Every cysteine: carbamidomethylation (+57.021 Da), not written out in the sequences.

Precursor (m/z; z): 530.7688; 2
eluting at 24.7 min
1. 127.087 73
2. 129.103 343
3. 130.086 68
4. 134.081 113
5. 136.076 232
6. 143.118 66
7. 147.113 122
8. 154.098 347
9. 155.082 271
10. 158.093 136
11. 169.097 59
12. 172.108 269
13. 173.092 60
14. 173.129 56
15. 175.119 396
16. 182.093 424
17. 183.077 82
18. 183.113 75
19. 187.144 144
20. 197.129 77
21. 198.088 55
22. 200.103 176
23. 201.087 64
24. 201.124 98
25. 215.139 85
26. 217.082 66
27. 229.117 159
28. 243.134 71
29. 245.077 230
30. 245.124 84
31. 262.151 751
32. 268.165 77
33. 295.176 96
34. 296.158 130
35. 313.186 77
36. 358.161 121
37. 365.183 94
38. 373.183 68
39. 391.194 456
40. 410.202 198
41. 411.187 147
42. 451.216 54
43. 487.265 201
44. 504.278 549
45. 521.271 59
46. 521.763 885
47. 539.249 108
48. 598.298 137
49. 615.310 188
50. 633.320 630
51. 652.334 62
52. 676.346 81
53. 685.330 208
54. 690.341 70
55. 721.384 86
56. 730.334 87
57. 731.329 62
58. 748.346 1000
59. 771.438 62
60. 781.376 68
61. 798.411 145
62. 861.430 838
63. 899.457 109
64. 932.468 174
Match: QALN(+0.98)EIESR 99%
Modified residues: deamidation on N4; Chemical formula: C43H73N13O18; Theoretical neutral mass: 1059.5197 Da; Error: +3.2 ppm; Explained intensity: 71%; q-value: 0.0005; Neutral mass: 1059.523 Da; Order taken from the database: none
What each peak is: 158.093 [y1-NH3], 172.108 [a2], 175.119 [y1], 182.093 [b2-H2O], 183.077 [b2-NH3], 200.103 [b2], 201.124 [LN(+0.98)-CO internal], 215.139 [EI-CO internal], 217.082 [ES internal], 229.117 [LN(+0.98) internal], 243.134 [EI internal], 245.077 [N(+0.98)E internal], 245.124 [y2-NH3], 262.151 [y2], 295.176 [b3-H2O], 296.158 [b3-NH3], 313.186 [b3], 358.161 [LN(+0.98)E internal], 373.183 [y3-H2O], 391.194 [y3], 410.202 [b4-H2O], 411.187 [b4-NH3], 504.278 [y4], 521.763 [prec-H2O++], 539.249 [b5-H2O], 615.310 [y5-H2O], 633.320 [y5], 652.334 [b6-H2O], 730.334 [y6-H2O], 748.346 [y6], 781.376 [b7-H2O], 861.430 [y7], 932.468 [y8]

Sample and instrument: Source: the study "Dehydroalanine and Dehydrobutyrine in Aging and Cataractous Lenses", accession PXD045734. Organism: Homo sapiens. Experimental condition: material: lens fiber cells; extract: urea-insoluble fraction. Digested with trypsin. The instrument was Q Exactive, and the fragmentation method was HCD.